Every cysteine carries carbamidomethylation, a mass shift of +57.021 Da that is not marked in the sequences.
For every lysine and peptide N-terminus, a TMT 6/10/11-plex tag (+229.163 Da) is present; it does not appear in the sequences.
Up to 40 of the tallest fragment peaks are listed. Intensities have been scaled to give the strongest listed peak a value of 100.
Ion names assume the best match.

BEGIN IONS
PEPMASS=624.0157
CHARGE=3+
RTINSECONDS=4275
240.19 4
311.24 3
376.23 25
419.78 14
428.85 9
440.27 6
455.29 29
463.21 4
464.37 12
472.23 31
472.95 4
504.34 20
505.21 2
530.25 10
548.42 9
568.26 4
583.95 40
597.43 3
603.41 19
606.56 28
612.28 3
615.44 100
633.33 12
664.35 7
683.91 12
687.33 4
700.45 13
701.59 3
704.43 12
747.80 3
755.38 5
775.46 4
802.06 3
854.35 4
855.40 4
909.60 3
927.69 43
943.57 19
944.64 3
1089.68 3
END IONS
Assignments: y3-18 at 615.44, b7 at 927.69, b10(2+) at 583.95, y7(2+) at 472.23, b7-18(2+) at 455.29, y1 at 376.23, y2 at 504.34, y7 at 943.57, y3 at 633.33, y4 at 704.43, b7(2+) at 464.37, b12(2+) at 683.91, b9(2+) at 548.42, b6(2+) at 428.85, b5 at 755.38, y5 at 775.46, y4-17 at 687.33, y7 isotope at 944.64, y2 isotope at 505.21
Interpretation: EAPVETAPAAAEQK
Confidence: 99%
Formula: C76[13C]8H138N18[15N]2O27
Calculated mass: 1869.0249 Da
Backbone bonds with an ion: 8 of 13
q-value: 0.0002
From protein: Glycine-rich RNA binding protein (PAPYR_9071, A0ABQ8U990)
Residues: 532-545
Order not fixed by the main ion series: E1-E5, P8-A9

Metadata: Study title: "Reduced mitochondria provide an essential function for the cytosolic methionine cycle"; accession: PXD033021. This sample is of Paratrimastix pyriformis origin. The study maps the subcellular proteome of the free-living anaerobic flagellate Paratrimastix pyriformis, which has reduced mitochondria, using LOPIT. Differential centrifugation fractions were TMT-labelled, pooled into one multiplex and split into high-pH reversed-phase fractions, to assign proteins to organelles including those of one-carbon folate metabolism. Proteolysis was carried out with trypsin. Acquisition: CID on Orbitrap Fusion. Fragment m/z values are accurate only to about 0.5.